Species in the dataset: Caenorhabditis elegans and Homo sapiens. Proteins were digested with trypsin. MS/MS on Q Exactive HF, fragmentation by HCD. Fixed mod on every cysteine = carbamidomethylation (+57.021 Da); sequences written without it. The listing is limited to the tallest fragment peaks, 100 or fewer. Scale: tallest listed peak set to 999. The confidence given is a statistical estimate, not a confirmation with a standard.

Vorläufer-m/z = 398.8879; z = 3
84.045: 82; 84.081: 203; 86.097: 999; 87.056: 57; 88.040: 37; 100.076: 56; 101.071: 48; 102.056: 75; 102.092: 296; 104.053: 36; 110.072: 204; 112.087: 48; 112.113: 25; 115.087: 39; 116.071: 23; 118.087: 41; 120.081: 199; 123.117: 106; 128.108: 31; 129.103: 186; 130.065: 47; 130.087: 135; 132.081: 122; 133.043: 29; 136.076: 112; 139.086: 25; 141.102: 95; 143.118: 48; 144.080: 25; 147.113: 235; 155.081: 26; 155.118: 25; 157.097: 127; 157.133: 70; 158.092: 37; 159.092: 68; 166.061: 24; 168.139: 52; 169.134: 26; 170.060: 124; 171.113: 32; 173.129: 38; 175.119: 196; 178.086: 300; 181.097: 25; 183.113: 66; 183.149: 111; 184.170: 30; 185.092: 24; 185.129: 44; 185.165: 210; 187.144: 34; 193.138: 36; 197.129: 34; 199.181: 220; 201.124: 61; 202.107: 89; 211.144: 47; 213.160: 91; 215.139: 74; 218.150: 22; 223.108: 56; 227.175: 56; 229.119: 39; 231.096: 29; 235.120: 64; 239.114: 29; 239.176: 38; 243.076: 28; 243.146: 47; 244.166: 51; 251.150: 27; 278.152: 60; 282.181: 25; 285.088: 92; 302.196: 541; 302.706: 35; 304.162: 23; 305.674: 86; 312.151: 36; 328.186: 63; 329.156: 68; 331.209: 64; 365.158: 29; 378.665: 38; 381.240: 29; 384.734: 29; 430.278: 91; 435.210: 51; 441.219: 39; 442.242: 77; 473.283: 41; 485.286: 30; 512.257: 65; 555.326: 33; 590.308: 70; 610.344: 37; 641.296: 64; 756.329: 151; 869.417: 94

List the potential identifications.
VILIDEAHER, probable

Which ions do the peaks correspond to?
[(175.119, "y1 +R"), (304.162, "y2 +E"), (441.219, "y3 +H"), (512.257, "y4 +A"), (641.296, "y5 +E"), (756.329, "y6 +D"), (378.665, "y6^2+"), (869.417, "y7 +I"), (435.210, "y7^2+"), (213.160, "b2 +VI"), (158.092, "y1-17"), (312.151, "y5-18^2+"), (185.165, "a2"), (84.045, "imm. E-18"), (86.097, "imm. L/I"), (88.040, "imm. D"), (102.056, "imm. E"), (110.072, "imm. H"), (112.087, "imm. R-17")]

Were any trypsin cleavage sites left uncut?
None present.